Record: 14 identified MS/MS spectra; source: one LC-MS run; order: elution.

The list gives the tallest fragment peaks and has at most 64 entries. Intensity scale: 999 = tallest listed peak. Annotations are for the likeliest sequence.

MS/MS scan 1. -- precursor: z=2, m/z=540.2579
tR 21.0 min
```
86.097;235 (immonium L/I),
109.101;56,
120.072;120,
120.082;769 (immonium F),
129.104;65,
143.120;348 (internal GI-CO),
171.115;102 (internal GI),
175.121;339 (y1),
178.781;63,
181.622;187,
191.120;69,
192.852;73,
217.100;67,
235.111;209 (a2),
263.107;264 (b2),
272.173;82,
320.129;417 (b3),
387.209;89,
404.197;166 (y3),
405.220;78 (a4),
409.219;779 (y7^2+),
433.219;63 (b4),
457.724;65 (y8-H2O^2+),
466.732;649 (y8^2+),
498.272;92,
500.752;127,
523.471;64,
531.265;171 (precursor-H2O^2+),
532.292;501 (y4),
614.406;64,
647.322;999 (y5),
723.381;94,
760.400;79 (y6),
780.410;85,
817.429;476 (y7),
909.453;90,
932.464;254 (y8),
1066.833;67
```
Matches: {"FDGIDKNDR": 0.99}
Observed mass: 1078.501 Da

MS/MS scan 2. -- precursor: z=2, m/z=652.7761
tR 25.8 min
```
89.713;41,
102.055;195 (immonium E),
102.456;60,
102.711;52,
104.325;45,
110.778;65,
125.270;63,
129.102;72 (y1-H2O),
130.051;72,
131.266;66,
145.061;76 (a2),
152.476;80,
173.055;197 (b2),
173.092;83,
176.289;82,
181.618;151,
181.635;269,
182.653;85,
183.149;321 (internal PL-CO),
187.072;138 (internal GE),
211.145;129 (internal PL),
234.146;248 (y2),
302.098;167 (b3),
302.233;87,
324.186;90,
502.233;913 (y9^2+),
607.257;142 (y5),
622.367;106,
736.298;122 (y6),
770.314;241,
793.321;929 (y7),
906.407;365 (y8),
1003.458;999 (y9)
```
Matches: {"DGEPLGEEEDSK": 0.99}
Observed mass: 1303.538 Da

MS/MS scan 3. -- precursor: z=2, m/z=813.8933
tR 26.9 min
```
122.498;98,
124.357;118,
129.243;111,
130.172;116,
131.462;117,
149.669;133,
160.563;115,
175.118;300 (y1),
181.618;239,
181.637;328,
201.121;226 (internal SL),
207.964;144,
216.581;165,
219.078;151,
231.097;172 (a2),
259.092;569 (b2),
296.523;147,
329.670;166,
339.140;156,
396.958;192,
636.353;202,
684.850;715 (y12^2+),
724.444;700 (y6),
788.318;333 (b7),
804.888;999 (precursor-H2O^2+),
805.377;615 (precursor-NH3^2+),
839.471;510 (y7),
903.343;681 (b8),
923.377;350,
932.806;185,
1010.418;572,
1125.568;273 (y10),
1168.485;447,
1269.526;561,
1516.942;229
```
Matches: {"EESRGNDDHVSLIR": 0.90}
Observed mass: 1625.772 Da

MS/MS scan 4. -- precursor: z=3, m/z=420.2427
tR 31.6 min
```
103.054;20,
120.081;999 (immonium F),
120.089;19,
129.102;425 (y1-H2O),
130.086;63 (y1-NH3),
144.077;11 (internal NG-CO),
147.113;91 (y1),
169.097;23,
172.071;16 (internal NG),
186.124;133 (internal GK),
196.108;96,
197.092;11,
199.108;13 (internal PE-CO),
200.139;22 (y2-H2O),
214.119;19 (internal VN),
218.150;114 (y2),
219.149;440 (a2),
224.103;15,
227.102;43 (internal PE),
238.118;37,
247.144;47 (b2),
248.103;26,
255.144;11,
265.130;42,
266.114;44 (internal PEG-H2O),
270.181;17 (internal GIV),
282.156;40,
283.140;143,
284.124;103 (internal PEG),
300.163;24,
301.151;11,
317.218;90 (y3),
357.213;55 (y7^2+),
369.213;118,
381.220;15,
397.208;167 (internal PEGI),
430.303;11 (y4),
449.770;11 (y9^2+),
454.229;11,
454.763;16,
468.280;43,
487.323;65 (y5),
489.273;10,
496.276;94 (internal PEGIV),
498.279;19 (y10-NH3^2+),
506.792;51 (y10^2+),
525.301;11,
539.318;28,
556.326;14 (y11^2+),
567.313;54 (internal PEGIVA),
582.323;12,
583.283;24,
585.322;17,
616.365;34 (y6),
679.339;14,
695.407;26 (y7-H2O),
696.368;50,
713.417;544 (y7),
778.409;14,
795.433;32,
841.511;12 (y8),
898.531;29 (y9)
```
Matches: {"FVNGKPEGIVAK": 0.99}
Observed mass: 1257.706 Da

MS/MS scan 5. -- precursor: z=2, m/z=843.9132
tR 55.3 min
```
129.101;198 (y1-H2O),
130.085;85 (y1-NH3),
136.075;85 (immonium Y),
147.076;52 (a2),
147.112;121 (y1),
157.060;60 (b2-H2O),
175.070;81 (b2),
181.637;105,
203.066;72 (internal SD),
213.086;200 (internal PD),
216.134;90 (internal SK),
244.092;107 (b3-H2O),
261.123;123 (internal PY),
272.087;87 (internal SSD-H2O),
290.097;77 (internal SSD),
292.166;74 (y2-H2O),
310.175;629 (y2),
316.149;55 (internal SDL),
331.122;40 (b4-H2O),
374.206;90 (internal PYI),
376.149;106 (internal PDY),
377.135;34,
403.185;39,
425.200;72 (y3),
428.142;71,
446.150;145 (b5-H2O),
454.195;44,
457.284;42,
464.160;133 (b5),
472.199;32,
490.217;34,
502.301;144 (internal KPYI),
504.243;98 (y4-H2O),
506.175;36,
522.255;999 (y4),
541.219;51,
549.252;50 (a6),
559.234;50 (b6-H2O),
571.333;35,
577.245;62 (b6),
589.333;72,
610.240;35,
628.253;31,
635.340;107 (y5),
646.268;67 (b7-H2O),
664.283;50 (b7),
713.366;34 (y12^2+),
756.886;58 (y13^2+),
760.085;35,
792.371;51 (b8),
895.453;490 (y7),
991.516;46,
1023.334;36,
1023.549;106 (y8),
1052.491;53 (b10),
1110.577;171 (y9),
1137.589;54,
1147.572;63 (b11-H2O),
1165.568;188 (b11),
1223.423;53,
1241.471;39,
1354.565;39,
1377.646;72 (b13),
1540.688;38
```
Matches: {"SSSSDLSKPYIPDYK": 0.99}
Observed mass: 1685.812 Da

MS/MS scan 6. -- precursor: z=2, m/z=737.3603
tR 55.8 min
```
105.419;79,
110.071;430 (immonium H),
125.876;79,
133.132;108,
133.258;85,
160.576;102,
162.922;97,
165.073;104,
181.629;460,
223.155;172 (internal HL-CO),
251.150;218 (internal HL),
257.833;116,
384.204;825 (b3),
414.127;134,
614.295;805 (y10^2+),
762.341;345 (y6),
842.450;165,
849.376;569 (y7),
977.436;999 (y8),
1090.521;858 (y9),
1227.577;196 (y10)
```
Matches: {"VFHLQSPTEMER": 0.90}
Observed mass: 1472.706 Da

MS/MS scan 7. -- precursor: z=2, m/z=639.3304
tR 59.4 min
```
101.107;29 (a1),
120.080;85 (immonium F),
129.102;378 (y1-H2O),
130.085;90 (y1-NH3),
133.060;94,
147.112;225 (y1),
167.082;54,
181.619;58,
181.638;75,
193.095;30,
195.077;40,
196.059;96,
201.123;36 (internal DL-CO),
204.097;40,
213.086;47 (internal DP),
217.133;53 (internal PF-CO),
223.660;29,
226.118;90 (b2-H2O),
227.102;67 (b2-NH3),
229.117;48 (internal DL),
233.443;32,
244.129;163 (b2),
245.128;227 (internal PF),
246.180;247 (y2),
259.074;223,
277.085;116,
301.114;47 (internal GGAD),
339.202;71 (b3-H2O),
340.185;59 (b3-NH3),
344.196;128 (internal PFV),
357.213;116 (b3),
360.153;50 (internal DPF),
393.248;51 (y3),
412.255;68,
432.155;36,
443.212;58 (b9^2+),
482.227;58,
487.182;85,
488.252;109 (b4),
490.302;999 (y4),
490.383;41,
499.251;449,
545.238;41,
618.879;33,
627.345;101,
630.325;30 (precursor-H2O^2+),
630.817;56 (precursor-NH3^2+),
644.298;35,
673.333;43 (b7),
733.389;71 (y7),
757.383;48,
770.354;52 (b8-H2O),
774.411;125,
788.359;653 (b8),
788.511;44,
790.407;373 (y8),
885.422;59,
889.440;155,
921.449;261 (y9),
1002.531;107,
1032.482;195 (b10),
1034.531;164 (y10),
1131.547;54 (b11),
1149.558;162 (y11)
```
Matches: {"KDLMGGADPFVK": 0.99}
Observed mass: 1276.646 Da
Likely co-fragmented peptide: EM[Oxidation]IDFKPPTAN (2+), giving 133.060: y1 | 204.097: y2 | 277.085: b2 | 499.251: y5 | 627.345: y6 | 774.411: y7 | 889.440: y8

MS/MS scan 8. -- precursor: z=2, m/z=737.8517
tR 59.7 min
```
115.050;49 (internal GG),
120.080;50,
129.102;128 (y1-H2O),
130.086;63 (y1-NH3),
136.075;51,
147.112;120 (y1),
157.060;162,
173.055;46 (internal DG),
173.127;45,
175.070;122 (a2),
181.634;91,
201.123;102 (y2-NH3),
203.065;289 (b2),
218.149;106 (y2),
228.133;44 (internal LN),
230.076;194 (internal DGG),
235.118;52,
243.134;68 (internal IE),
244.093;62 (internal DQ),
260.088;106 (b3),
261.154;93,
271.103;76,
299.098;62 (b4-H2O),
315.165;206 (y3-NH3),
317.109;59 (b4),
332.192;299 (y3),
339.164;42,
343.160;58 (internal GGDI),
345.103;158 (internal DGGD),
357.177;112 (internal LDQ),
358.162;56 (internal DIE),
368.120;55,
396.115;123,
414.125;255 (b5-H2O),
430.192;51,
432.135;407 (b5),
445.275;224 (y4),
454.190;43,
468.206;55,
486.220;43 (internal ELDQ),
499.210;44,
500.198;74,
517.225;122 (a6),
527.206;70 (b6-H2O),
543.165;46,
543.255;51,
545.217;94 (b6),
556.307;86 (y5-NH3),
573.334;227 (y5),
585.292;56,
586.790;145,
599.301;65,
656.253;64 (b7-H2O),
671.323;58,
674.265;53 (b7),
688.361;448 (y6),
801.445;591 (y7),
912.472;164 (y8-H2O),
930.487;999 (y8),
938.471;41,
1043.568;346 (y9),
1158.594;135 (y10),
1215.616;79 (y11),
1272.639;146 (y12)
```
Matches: {"SDGGDIELDQLNAK": 0.99}
Observed mass: 1473.689 Da

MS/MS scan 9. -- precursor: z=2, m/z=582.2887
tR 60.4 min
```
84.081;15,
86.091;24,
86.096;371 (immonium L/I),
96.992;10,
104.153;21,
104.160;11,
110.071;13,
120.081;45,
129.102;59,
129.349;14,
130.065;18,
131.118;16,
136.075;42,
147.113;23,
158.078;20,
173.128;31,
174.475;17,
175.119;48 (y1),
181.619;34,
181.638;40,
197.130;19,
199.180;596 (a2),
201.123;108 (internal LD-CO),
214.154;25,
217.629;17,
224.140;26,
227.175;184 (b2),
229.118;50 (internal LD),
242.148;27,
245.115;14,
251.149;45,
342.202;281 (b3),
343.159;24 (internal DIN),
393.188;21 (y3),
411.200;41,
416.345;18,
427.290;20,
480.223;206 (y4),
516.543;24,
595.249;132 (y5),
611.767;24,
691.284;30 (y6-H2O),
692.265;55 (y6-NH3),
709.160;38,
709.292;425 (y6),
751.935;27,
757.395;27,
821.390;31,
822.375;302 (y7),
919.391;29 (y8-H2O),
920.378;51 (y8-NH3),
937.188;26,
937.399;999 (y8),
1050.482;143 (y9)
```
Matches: {"LLDINDSMSR": 0.99}
Observed mass: 1162.563 Da

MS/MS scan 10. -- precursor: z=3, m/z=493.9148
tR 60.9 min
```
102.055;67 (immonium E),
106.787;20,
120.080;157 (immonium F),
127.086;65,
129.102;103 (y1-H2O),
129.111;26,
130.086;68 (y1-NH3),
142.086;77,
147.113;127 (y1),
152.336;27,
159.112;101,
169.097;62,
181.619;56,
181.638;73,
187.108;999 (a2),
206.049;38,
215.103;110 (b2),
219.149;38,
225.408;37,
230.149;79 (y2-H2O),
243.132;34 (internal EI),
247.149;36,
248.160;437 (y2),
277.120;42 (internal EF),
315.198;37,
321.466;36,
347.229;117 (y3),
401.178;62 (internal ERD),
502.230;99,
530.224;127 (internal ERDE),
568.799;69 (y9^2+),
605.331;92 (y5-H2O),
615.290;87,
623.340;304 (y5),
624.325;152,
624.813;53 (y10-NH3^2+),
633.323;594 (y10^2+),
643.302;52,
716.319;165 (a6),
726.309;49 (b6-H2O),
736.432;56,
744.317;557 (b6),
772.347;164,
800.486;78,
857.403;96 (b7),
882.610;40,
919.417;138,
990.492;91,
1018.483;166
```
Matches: {"DVERDEIEFVTK": 0.99}
Observed mass: 1478.723 Da

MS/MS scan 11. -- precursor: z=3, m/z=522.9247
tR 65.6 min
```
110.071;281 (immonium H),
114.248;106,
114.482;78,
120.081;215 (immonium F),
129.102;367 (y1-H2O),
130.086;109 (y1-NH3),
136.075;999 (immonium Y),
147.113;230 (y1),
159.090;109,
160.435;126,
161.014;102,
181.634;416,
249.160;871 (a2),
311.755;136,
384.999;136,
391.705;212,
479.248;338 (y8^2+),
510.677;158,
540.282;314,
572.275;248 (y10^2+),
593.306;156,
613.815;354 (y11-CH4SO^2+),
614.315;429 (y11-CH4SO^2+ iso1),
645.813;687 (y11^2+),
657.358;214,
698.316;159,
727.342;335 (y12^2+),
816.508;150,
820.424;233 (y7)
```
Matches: {"LYFGEHNIEGM[Oxidation]LK": 0.99}
Observed mass: 1565.752 Da

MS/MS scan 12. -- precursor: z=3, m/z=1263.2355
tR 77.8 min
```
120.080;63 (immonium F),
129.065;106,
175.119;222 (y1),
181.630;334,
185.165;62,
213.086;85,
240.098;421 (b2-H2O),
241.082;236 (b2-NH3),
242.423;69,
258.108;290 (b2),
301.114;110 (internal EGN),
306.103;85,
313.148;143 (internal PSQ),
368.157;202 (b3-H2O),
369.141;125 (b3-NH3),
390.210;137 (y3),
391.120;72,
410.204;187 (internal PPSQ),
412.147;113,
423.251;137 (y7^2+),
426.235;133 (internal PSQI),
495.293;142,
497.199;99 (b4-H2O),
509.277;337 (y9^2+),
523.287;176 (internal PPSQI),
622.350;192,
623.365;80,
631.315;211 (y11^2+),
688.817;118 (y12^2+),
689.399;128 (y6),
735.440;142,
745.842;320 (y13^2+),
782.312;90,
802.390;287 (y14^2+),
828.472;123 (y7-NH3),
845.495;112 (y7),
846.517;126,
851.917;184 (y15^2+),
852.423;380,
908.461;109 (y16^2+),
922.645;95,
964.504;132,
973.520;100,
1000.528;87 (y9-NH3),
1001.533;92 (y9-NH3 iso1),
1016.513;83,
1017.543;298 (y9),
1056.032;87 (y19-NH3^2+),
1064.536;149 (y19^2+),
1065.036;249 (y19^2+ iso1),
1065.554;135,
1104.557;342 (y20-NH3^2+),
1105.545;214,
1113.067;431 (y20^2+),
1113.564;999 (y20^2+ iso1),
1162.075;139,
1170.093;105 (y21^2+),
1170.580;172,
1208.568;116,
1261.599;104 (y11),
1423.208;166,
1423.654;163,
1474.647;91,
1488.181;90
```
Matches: {"EQQEEGNEGFDGENPPSQIVINDEDGDRTVVNTR": 0.90}
Observed mass: 3786.685 Da

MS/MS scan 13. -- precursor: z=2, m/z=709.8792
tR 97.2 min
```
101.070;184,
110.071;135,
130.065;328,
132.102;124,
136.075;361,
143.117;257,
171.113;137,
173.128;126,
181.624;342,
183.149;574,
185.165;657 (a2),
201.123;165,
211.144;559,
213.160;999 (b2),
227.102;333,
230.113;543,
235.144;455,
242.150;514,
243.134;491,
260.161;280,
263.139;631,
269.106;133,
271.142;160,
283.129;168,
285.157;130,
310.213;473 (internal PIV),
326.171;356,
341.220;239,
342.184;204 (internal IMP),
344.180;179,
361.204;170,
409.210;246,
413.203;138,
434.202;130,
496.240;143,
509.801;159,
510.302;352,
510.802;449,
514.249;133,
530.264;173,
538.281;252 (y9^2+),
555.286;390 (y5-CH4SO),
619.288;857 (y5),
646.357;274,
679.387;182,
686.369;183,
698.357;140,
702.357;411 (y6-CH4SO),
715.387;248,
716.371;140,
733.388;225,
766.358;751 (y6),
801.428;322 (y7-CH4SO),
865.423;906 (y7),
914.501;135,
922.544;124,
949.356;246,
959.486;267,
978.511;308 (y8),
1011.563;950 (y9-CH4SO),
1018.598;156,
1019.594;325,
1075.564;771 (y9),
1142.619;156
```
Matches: {"VIMPIVFPAM[Oxidation]ER": 0.99}
Observed mass: 1417.744 Da

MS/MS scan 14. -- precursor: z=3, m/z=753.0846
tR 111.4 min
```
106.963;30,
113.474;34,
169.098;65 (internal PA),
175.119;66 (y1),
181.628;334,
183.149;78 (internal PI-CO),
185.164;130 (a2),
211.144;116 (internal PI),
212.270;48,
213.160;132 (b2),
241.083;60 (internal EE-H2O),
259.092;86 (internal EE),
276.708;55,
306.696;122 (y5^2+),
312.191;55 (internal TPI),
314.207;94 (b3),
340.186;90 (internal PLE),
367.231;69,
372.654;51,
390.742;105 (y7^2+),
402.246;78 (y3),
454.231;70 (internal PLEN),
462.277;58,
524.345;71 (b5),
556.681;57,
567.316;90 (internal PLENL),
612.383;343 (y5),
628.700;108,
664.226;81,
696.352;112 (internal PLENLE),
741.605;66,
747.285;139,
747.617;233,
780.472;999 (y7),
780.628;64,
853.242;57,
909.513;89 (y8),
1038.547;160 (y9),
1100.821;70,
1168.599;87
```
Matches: {"LVTPIPLENLEEEPAPLLNR": 0.90}
Observed mass: 2256.232 Da

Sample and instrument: The sample was obtained from Arabidopsis thaliana. Conditions of this sample: genotype: DCS2 overexpression (YFP tag); treatment: immunoprecipitation bait DCS2 (YFP tag). The digesting enzyme was trypsin. Which instrument and fragmentation? Orbitrap Fusion and HCD.